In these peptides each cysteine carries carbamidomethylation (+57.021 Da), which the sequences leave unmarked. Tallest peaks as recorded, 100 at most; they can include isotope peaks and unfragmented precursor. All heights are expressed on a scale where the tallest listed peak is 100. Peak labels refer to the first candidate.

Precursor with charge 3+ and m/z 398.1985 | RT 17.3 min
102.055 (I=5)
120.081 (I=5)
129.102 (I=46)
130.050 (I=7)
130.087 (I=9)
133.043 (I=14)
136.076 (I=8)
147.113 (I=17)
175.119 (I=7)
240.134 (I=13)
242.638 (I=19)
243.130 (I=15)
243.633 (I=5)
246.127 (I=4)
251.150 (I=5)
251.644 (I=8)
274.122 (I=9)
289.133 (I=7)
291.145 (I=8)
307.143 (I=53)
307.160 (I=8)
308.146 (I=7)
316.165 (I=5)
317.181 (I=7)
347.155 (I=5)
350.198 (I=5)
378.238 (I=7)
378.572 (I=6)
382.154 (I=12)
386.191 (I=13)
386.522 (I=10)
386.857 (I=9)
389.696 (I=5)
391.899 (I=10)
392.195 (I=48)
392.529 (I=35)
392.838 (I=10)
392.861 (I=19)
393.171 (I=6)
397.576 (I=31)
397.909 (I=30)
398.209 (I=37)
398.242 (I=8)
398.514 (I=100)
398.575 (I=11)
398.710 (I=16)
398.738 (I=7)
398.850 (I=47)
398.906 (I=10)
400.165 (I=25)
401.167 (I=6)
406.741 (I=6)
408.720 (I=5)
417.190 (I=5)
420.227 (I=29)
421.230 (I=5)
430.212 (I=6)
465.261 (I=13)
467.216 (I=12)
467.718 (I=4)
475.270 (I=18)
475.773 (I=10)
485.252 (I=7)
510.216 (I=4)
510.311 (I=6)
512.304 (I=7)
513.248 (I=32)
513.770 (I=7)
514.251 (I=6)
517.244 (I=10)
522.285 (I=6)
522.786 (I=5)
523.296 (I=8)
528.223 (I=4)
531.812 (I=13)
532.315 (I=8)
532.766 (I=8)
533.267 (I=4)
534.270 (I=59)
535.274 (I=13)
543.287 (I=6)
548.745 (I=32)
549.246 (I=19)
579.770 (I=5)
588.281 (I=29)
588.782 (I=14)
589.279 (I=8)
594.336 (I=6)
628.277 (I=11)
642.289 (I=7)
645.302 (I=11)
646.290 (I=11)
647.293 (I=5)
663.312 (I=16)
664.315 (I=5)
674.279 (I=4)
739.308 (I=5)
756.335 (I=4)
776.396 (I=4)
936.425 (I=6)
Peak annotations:
* 147.113 = y1+
* 307.143 = y2+
* 420.227 = y3+
* 534.270 = y4+
* 663.312 = y5+
* 776.396 = y6+
* 936.425 = y7+
* 532.766 = y8++
* 417.190 = b3+
* 129.102 = y1-H2O+
* 130.087 = y1-NH3+
* 289.133 = y2-H2O+
* 517.244 = y4-NH3+
* 645.302 = y5-H2O+
* 646.290 = y5-NH3+
* 240.134 = b2-NH3+
* 120.081 = b2-H2O++
* 400.165 = b3-NH3+
* 513.248 = b4-NH3+
* 642.289 = b5-NH3+
* 756.335 = b6-NH3+
* 392.195 = precursor-H2O+++
* 246.127 = internal CL-CO
* 274.122 = internal CL
* 102.055 = imm. E
* 133.043 = imm. C(cam)
* 308.146 = y2+ M+1
* 392.529 = precursor-H2O+++ M+1
* 392.861 = precursor-H2O+++ M+2
* 401.167 = b3-NH3+ M+1
* 421.230 = y3+ M+1
* 514.251 = b4-NH3+ M+1
* 533.267 = y8++ M+1
* 535.274 = y4+ M+1
* 647.293 = y5-NH3+ M+1
* 664.315 = y5+ M+1
Shortlist:
* QKCLENICK	very high, 99%
Chemical formula: C48H85N15O16S2
Precursor mass error: -0.3 ppm
Intensity explained: 42%
Residues whose order the peaks leave open: none

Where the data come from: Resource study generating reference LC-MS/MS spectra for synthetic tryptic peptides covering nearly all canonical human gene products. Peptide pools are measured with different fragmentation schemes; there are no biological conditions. Recorded for this sample: run type: standard. Fragmentation used: HCD. Origin: chemical peptide synthesis.